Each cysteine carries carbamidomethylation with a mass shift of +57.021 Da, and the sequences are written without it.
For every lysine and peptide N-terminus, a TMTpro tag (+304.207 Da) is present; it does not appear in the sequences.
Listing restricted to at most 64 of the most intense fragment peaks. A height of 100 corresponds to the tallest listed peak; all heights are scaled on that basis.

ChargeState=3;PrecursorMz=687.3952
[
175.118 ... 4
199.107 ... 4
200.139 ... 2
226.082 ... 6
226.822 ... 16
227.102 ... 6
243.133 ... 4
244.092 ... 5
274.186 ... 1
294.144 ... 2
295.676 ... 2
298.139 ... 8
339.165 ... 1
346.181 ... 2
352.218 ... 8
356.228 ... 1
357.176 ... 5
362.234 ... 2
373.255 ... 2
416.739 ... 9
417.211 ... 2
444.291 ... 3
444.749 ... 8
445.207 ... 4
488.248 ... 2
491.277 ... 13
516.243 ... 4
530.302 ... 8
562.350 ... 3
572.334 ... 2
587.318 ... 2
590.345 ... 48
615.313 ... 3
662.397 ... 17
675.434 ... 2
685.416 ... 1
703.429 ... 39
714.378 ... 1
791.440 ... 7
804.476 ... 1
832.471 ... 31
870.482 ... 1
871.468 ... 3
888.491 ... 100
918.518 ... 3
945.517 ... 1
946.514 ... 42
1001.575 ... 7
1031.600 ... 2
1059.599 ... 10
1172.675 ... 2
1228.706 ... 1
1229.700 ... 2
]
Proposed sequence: GEVLENLIPEAFAVVR
Match confidence: 99%
Theoretical neutral mass: 2059.1638 Da | Error: -0.0 ppm | Explained intensity: 88% | Bond coverage: 14 of 15
Labelled peaks:
175.118  y1
199.107  int(PE-CO)
226.082  int(EN-H2O)
227.102  int(PE)
243.133  int(LE)
244.092  int(EN)
274.186  y2
298.139  int(PEA)
339.165  int(LEN-H2O)
356.228  y3-NH3
357.176  int(LEN)
362.234  b1
373.255  y3
444.291  y4
444.749  y8^2
445.207  int(PEAF)
491.277  b2
516.243  int(PEAFA)
562.350  a3
572.334  b3-H2O
590.345  b3
615.313  int(PEAFAV)
662.397  y6
675.434  a4
685.416  b4-H2O
703.429  b4
791.440  y7
804.476  a5
832.471  b5
870.482  y8-H2O
871.468  y8-NH3
888.491  y8
918.518  a6
946.514  b6
1001.575  y9
1031.600  a7
1059.599  b7
1172.675  b8
1228.706  y11
1229.700  y11+i

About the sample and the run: The digesting enzyme was trypsin. The instrument in this experiment was Orbitrap Fusion Lumos.